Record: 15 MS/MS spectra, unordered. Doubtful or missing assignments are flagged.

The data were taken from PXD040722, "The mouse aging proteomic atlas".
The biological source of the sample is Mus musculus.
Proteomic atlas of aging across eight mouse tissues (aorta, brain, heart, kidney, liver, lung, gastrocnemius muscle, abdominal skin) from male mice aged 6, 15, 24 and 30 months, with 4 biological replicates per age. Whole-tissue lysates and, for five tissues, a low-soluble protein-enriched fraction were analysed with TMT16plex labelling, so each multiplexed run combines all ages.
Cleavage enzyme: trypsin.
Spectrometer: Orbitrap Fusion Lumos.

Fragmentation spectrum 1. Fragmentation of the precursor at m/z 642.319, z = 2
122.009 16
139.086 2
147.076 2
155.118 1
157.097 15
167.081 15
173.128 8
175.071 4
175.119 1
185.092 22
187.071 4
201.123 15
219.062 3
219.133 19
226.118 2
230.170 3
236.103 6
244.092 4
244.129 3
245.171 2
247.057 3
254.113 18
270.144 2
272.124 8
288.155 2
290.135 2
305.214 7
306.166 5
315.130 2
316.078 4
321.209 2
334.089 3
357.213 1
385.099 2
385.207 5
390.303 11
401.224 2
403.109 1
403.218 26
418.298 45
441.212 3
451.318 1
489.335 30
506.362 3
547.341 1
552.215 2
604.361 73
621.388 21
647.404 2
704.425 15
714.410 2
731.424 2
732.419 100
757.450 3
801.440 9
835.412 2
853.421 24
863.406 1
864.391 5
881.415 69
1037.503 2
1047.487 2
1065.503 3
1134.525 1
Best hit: [+304.2071]-IADQC[+45.9877]PSSL
Est. probability: 90%
Fragment assignments:
- int(SS-CO), 147.076
- int(PS-CO), 157.097
- int(PS-H2O), 167.081
- int(SS), 175.071
- int(PS), 185.092
- int(AD), 187.071
- y2-H2O, 201.123
- int(C[+45.9877]P-CO), 219.062
- y2, 219.133
- int(DQ), 244.092
- int(C[+45.9877]P), 247.057
- int(PSS-H2O), 254.113
- int(PSS), 272.124
- y3-H2O, 288.155
- whole tag, 305.214
- y3, 306.166
- int(ADQ), 315.130
- int(C[+45.9877]PS-H2O), 316.078
- int(C[+45.9877]PS), 334.089
- y4-H2O, 385.207
- a1, 390.303
- y4, 403.218
- b1, 418.298
- b2, 489.335
- y5, 552.215
- b3, 604.361
- a4, 704.425
- b4-H2O, 714.410
- b4, 732.419
- a5, 853.421
- b5-H2O, 863.406
- b5-NH3, 864.391
- b5, 881.415
- a7, 1037.503
- b7-H2O, 1047.487
- b7, 1065.503
- b8-H2O, 1134.525

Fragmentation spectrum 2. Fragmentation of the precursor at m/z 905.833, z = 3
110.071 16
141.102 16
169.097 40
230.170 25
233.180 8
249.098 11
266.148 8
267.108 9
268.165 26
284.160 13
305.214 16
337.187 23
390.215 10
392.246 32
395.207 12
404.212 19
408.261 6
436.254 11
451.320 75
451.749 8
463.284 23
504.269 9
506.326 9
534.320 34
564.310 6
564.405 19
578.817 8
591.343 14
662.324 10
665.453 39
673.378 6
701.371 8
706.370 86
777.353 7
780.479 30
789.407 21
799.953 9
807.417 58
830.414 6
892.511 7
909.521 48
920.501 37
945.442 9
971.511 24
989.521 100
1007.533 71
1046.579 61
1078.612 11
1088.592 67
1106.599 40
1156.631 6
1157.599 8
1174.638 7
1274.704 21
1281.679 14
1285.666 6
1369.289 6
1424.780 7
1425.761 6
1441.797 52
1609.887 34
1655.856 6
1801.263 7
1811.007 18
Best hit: [TMTpro]-SAAGDTLSVPAPAVQHEDTIK[TMTpro]
Est. probability: 99%
Fragment assignments:
- immonium H, 110.071
- int(PA-CO), 141.102
- int(PA), 169.097
- int(HE-H2O), 249.098
- int(PAP), 266.148
- int(HE), 267.108
- int(VPA), 268.165
- int(SVP), 284.160
- whole tag, 305.214
- int(PAPA), 337.187
- b1, 392.246
- int(PAPAV), 436.254
- y1, 451.320
- b2, 463.284
- a3, 506.326
- b3, 534.320
- y2, 564.405
- y7-H2O^2, 578.817
- b4, 591.343
- int(PAVQHE), 662.324
- y3, 665.453
- b5, 706.370
- y4, 780.479
- b6-H2O, 789.407
- b6, 807.417
- a7, 892.511
- y5, 909.521
- b7, 920.501
- b8-H2O, 989.521
- b8, 1007.533
- y6, 1046.579
- a9, 1078.612
- b9-H2O, 1088.592
- b9, 1106.599
- y7-H2O, 1156.631
- y7, 1174.638
- b13-H2O, 1424.780
- y10, 1441.797
- y12, 1609.887

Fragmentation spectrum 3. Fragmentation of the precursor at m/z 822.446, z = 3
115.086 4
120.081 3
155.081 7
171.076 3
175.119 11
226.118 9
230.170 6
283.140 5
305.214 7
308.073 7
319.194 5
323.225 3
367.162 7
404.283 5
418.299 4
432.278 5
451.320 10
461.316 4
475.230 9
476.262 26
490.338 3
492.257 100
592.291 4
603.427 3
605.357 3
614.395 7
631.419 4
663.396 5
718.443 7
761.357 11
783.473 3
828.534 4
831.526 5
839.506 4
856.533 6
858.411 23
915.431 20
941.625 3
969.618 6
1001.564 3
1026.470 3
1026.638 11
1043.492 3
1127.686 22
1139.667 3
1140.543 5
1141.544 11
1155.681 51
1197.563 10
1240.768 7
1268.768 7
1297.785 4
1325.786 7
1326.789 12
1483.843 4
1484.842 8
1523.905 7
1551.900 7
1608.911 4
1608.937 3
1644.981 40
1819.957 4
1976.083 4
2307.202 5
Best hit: [TMTpro]-RGLPGALGEIGPQGPPGDP[Oxidation]GFR
Est. probability: 70%
Lower-ranked matches: something unlisted [30%]
Fragment assignments:
- immonium F, 120.081
- int(PG), 155.081
- int(P[Oxidation]G), 171.076
- y1, 175.119
- int(PQ), 226.118
- int(GPQ), 283.140
- whole tag, 305.214
- int(PPGD), 367.162
- b1, 461.316
- y4-NH3, 475.230
- a2, 490.338
- y4, 492.257
- a3, 603.427
- b3-NH3, 614.395
- b3, 631.419
- b11^2, 663.396
- y7, 761.357
- a6, 828.534
- b6-NH3, 839.506
- b6, 856.533
- y8, 858.411
- y9, 915.431
- a7, 941.625
- b7, 969.618
- y10-NH3, 1026.470
- b8, 1026.638
- y10, 1043.492
- a9, 1127.686
- y11, 1140.543
- b9, 1155.681
- y12, 1197.563
- a10, 1240.768
- b10, 1268.768
- a11, 1297.785
- b11, 1325.786

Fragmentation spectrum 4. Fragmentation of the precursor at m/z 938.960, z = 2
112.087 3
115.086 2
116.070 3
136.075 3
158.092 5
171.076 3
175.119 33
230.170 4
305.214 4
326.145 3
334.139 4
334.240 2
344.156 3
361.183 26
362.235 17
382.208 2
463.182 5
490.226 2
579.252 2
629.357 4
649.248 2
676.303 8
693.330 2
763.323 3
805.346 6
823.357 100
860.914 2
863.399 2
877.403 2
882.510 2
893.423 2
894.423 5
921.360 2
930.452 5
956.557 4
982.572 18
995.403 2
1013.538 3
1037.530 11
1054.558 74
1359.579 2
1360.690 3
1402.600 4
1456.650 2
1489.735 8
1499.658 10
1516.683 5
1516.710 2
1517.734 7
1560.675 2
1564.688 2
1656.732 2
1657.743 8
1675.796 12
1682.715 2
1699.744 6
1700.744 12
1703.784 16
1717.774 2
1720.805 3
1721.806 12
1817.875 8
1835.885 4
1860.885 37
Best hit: [TMTpro]-GPP[Oxidation]GPRGDP[Oxidation]GYEGER
Est. probability: 70%
Lower-ranked matches: something unlisted [30%]
Fragment assignments:
- immonium R-NH3, 112.087
- immonium Y, 136.075
- y1-NH3, 158.092
- int(P[Oxidation]G), 171.076
- y1, 175.119
- whole tag, 305.214
- int(P[Oxidation]GY), 334.139
- a1, 334.240
- y3-NH3, 344.156
- y3, 361.183
- b1, 362.235
- int(P[Oxidation]GYE), 463.182
- y4, 490.226
- b4, 629.357
- int(P[Oxidation]GYEGE), 649.248
- y7-H2O, 805.346
- y7, 823.357
- b6, 882.510
- y8-NH3, 921.360
- precursor-NH3^2, 930.452
- y9, 995.403
- b8-NH3, 1037.530
- b8, 1054.558

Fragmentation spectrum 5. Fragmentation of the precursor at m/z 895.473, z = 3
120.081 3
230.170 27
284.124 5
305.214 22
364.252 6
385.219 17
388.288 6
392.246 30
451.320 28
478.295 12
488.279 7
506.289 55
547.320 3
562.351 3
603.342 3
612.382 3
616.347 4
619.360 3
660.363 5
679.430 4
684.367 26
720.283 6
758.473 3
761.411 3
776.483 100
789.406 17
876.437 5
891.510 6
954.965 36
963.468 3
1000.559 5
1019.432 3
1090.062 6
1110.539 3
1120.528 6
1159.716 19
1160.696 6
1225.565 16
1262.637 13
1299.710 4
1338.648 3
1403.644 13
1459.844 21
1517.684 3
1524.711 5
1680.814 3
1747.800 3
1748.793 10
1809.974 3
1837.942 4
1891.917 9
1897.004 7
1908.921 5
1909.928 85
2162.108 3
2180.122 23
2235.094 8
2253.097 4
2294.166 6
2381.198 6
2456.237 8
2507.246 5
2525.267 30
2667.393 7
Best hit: [TMTpro]-SNPGESSFDLADRLDPVEK[TMTpro]
Est. probability: 99%
Fragment assignments:
- immonium F, 120.081
- int(PGE), 284.124
- whole tag, 305.214
- a1, 364.252
- int(DRL), 385.219
- b1, 392.246
- y1, 451.320
- a2, 478.295
- b2-H2O, 488.279
- b2, 506.289
- y2-H2O, 562.351
- b3, 603.342
- b4, 660.363
- y3, 679.430
- y4-H2O, 758.473
- a5, 761.411
- y4, 776.483
- b5, 789.406
- b6, 876.437
- y5, 891.510
- b15^2, 954.965
- b7, 963.468
- y17^2, 1090.062
- b8, 1110.539
- y7, 1160.696
- b9, 1225.565
- b10, 1338.648
- y10, 1459.844
- b12, 1524.711
- b13, 1680.814
- b15, 1908.921
- y17-NH3, 2162.108

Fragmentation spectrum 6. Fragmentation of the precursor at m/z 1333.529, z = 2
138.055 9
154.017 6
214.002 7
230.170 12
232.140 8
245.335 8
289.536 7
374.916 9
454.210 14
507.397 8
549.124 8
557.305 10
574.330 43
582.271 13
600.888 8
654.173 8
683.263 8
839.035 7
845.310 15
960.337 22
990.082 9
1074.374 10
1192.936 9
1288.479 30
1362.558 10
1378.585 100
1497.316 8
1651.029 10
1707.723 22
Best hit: [+304.2071]-C[+45.9877]QC[+45.9877]NN[+0.9840]NVDPNASGNC[+45.9877]DQLTGR
Est. probability: 85%
Lower-ranked matches: something unlisted [15%]
Fragment assignments:
- y2, 232.140
- b1, 454.210
- y5-NH3, 557.305
- y5, 574.330
- b2, 582.271
- b4, 845.310
- b5, 960.337
- b6, 1074.374
- b8, 1288.479
- y13, 1378.585

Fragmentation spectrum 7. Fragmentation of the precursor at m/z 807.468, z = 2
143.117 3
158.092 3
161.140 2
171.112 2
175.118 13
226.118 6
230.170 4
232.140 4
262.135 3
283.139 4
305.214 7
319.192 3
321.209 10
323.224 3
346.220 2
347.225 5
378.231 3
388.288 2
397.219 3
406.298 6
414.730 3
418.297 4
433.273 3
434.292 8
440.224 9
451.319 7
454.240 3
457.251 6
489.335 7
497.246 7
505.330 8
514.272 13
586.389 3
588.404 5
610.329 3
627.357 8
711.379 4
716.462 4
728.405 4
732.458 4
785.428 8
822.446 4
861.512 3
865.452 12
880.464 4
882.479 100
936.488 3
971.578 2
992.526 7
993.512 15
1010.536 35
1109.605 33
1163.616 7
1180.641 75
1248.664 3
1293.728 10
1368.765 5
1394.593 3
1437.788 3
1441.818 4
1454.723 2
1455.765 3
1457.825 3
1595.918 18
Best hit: none found

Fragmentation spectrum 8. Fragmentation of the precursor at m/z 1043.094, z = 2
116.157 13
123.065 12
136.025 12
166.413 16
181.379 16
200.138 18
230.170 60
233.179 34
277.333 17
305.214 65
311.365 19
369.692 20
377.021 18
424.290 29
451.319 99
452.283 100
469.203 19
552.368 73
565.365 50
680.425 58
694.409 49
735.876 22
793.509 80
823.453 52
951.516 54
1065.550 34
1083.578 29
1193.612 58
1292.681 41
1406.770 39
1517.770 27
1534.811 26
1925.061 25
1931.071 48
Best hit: [TMTpro]-FLEQ[Deamidated]QNQVLQTK[TMTpro]
Est. probability: 98%
Fragment assignments:
- whole tag, 305.214
- a1, 424.290
- y1, 451.319
- b1, 452.283
- y2, 552.368
- b2, 565.365
- y3, 680.425
- b3, 694.409
- y4, 793.509
- b4, 823.453
- b5, 951.516
- b6, 1065.550
- b7, 1193.612
- b8, 1292.681

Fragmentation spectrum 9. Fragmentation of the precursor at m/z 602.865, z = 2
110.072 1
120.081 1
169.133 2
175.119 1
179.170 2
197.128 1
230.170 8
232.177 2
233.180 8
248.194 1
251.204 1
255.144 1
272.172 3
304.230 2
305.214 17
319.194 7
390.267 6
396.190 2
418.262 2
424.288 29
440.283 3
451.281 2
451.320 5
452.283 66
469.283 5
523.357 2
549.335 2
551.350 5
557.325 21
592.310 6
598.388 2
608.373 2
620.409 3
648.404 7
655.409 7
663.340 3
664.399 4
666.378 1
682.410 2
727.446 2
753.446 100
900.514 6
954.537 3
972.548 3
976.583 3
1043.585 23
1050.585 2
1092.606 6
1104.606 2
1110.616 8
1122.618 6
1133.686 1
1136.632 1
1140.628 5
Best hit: [TMTpro]-FPRVAGPR with an M+1 precursor
Est. probability: 90%
Fragment assignments:
- immonium F, 120.081
- y1, 175.119
- y2-NH3, 255.144
- y2, 272.172
- whole tag, 305.214
- a1, 424.288
- b1, 452.283
- b2, 549.335

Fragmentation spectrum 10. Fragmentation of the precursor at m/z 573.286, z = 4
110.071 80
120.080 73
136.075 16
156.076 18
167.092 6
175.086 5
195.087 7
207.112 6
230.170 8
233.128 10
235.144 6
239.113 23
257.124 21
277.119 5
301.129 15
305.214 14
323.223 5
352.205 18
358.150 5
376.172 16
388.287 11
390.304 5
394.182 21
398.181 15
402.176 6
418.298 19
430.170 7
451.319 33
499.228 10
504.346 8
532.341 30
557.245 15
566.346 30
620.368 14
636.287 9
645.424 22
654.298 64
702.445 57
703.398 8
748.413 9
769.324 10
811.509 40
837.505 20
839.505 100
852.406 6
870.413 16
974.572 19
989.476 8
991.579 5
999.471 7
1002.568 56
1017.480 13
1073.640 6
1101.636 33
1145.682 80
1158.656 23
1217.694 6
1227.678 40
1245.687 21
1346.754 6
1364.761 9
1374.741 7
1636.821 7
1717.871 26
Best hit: [TMTpro]-NILGHYVGSFEDPYHTH
Est. probability: 95%
Fragment assignments:
- immonium H, 110.071
- immonium F, 120.080
- immonium Y, 136.075
- y1, 156.076
- int(GH-CO), 167.092
- int(GH), 195.087
- y2-H2O, 239.113
- y2, 257.124
- int(FE), 277.119
- int(HY), 301.129
- whole tag, 305.214
- int(GHY), 358.150
- y3-H2O, 376.172
- y3, 394.182
- int(PYH), 398.181
- int(YHT), 402.176
- int(PYHT), 499.228
- a2, 504.346
- b2, 532.341
- y4, 557.245
- y5-H2O, 636.287
- b3, 645.424
- y5, 654.298
- b4, 702.445
- y6, 769.324
- a5, 811.509
- b5, 839.505
- a6, 974.572
- b6, 1002.568
- a7, 1073.640
- b7, 1101.636
- b8, 1158.656
- a9, 1217.694
- b9-H2O, 1227.678
- b9, 1245.687
- b10-H2O, 1374.741
- b12, 1636.821

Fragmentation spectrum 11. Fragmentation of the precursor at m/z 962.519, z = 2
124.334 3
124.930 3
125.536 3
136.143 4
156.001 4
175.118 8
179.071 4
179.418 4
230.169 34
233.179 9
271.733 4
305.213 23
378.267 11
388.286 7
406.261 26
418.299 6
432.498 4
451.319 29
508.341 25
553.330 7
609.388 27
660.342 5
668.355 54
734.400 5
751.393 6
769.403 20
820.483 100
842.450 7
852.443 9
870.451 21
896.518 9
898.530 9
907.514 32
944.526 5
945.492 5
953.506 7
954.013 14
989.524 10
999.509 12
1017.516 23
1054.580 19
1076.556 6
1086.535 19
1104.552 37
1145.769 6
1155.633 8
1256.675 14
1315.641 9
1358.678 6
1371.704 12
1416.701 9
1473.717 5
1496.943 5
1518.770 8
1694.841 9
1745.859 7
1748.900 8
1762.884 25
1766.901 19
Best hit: [TMTpro]-TFDTTFSPNTGK[TMTpro]
Est. probability: 99%
Fragment assignments:
- whole tag, 305.213
- a1, 378.267
- b1, 406.261
- y1, 451.319
- y2, 508.341
- b2, 553.330
- y3, 609.388
- b3, 668.355
- b4-H2O, 751.393
- b4, 769.403
- y5, 820.483
- a5, 842.450
- b5-H2O, 852.443
- b5, 870.451
- y6, 907.514
- precursor-H2O^2, 953.506
- precursor-H2O^2+i, 954.013
- a6, 989.524
- b6-H2O, 999.509
- b6, 1017.516
- y7, 1054.580
- a7, 1076.556
- b7-H2O, 1086.535
- b7, 1104.552
- y8, 1155.633
- y9, 1256.675
- b9, 1315.641
- y10, 1371.704
- b10, 1416.701
- b11, 1473.717
- y11, 1518.770

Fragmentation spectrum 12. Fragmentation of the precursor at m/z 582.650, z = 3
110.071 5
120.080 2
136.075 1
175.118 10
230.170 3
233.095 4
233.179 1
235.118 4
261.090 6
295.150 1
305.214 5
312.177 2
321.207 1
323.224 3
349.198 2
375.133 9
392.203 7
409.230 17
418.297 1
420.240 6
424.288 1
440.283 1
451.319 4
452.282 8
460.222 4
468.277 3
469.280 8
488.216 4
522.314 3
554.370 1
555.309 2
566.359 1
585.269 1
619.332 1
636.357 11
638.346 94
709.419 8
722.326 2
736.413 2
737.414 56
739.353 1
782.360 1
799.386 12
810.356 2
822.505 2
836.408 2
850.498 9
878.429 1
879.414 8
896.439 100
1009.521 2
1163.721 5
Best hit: [TMTpro]-FADVIPM[Dioxidation]NLPHR
Est. probability: 90%
Fragment assignments:
- immonium H, 110.071
- immonium F, 120.080
- y1, 175.118
- int(PM[Dioxidation]-CO), 233.095
- int(PH), 235.118
- int(PM[Dioxidation]), 261.090
- y2-NH3, 295.150
- whole tag, 305.214
- y2, 312.177
- int(PM[Dioxidation]N), 375.133
- y3-NH3, 392.203
- y3, 409.230
- a1, 424.288
- b1, 452.282
- int(IPM[Dioxidation]N), 488.216
- y4, 522.314
- int(PM[Dioxidation]NLP), 585.269
- y5-NH3, 619.332
- y5, 636.357
- b3, 638.346
- a4, 709.419
- int(PM[Dioxidation]NLPH), 722.326
- b4, 737.414
- y6-NH3, 782.360
- y6, 799.386
- a5, 822.505
- b5, 850.498
- y7-NH3, 879.414
- y7, 896.439
- y8, 1009.521

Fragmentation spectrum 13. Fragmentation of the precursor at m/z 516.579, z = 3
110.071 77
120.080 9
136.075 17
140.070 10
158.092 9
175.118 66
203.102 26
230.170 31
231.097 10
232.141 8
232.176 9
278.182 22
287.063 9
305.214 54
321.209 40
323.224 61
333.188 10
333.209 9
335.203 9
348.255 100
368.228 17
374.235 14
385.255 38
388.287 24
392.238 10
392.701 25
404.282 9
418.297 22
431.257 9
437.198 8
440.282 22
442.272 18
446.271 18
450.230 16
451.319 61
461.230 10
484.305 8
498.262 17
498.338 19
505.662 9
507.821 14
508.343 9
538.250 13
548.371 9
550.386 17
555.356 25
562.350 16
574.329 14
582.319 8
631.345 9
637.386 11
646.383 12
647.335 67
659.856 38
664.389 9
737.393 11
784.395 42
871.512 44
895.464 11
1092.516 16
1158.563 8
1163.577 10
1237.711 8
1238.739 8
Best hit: [+304.2071]-C[+45.9877]GNHHC[+45.9877]IPLR with an M+2 precursor
Est. probability: 65%
Lower-ranked matches: [+304.2071]-C[+45.9877]GN[+0.9840]HHC[+45.9877]IPLR with an M+1 precursor [10%]; something unlisted [25%]
The 1 Da shift has two readings: isotope or deamidation.
Fragment assignments, assuming the first:
- immonium H, 110.071
- y1-NH3, 158.092
- y1, 175.118
- whole tag, 305.214
- y3-NH3, 368.228
- y3, 385.255
- y6^2, 392.701
- y7^2, 461.230
- y4, 498.338
- y9-NH3^2, 538.250
- y5, 647.335
- y6, 784.395
- y9, 1092.516

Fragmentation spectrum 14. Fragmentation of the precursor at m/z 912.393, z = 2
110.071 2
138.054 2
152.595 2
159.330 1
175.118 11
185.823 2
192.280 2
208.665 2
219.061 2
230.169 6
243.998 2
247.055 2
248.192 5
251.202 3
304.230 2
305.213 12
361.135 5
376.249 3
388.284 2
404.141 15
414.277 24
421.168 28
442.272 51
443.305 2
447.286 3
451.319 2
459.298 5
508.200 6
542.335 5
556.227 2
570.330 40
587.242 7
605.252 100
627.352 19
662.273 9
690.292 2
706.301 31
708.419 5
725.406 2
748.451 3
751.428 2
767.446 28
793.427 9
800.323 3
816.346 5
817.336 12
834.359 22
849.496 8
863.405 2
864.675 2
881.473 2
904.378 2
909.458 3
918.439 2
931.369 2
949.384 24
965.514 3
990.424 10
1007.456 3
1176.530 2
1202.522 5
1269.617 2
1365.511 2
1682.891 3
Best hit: [+304.2071]-HQGPC[+45.9877]DQTPSPC[+45.9877]R with an M+2 precursor
Est. probability: 90%
Fragment assignments:
- immonium H, 110.071
- y1, 175.118
- int(PC[+45.9877]-CO), 219.061
- int(PC[+45.9877]), 247.055
- whole tag, 305.213
- y3-NH3, 404.141
- a1, 414.277
- y3, 421.168
- b1, 442.272
- y4, 508.200
- a2, 542.335
- b2, 570.330
- y5-H2O, 587.242
- y5, 605.252
- b3, 627.352
- y6, 706.301
- y7-H2O, 816.346
- y7-NH3, 817.336
- y7, 834.359
- y8-H2O, 931.369
- y8, 949.384

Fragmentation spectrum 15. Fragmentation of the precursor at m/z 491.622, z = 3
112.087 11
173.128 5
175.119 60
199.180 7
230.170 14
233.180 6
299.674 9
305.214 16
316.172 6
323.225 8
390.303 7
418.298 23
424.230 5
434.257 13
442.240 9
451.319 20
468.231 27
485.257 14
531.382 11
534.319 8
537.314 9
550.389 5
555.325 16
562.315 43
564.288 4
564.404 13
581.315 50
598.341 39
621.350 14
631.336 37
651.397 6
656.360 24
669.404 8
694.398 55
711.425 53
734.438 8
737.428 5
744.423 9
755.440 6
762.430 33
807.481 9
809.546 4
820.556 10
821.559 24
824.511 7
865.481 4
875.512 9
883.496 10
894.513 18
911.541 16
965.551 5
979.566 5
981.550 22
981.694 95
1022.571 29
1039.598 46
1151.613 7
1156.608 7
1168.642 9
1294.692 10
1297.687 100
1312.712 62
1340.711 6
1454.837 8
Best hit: [TMTpro]-EGASILLD[Dehydrated]GRR
Est. probability: 85%
Lower-ranked matches: something unlisted [15%]
Fragment assignments:
- immonium R-NH3, 112.087
- y1, 175.119
- y5^2, 299.674
- whole tag, 305.214
- int(LD[Dehydrated]GR), 424.230
- b1, 434.257
- y4-NH3, 468.231
- y4, 485.257
- a3, 534.319
- b3, 562.315
- y5-NH3, 581.315
- y5, 598.341
- b4-H2O, 631.336
- y6-NH3, 694.398
- y6, 711.425
- a5, 734.438
- b5-H2O, 744.423
- b5, 762.430
- y7-NH3, 807.481
- y7, 824.511
- b6, 875.512
- y8-NH3, 894.513
- y8, 911.541
- y9-NH3, 965.551
- y10-NH3, 1022.571
- y10, 1039.598